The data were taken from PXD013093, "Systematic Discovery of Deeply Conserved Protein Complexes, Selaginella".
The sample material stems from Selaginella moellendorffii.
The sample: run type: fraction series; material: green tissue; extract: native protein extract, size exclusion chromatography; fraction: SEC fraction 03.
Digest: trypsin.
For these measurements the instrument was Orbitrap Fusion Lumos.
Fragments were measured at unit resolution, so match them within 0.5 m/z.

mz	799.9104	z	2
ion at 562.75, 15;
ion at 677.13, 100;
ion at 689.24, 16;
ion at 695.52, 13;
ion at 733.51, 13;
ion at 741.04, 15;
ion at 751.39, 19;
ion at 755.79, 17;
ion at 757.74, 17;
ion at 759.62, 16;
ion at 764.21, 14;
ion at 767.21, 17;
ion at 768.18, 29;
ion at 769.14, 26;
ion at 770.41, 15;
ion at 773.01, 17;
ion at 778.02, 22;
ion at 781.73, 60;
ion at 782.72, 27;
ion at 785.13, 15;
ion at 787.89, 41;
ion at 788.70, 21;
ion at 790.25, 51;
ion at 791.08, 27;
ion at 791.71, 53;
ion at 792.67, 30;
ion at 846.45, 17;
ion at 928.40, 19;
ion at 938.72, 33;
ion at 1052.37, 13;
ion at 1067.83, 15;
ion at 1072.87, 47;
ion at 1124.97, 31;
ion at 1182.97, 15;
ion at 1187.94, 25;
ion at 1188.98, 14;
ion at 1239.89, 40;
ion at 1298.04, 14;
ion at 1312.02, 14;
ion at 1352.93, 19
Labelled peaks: 791.71 is y7, 938.72 is y8 +M[+15.9949], 1067.83 is y9 +E, 1124.97 is y10 +G, 1239.89 is y11 +D, 1352.93 is y12 +L, 677.13 is y12²⁺, 792.67 is y7 13C
Suggested sequence: FVLDGEM[+15.9949]PSYLLAK
Assignment confidence: 0.90
Modifications: oxidation on M7
Calculated monoisotopic mass: 1597.8062 Da
Precursor error: +0.0 ppm
Bonds covered: 6 of 13
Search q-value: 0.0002
Measured neutral mass: 1597.806 Da